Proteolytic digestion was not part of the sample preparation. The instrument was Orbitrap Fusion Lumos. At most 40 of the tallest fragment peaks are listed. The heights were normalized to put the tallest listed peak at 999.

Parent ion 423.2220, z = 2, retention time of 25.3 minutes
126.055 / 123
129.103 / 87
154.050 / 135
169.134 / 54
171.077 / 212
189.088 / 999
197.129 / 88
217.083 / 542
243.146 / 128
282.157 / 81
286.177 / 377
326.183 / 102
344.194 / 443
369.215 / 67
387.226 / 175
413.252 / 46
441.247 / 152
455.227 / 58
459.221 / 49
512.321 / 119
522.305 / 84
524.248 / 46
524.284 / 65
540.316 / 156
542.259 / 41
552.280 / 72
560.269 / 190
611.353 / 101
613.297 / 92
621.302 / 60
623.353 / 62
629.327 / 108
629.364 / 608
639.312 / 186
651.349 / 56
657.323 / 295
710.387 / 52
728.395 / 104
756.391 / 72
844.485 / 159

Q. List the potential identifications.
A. SEGGKTPVA
Reliability: 99%

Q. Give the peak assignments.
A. 169.134 = int. PV-CO; 189.088 = a2; 197.129 = int. PV; 217.083 = b2; 243.146 = int. GGK; 286.177 = y3; 344.194 = int. GGKT; 369.215 = y4-H2O; 387.226 = y4; 459.221 = b5; 542.259 = b6-H2O; 560.269 = b6; 611.353 = y7-H2O; 629.327 = a7; 629.364 = y7; 639.312 = b7-H2O; 657.323 = b7; 728.395 = a8; 756.391 = b8

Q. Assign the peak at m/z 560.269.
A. The peak at m/z 560.269 is the ion b6, which here means the first 6 residues (SEGGKT), charge 1+.

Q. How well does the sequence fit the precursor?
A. The calculated value is m/z 423.2218, and the resulting error is +0.5 ppm.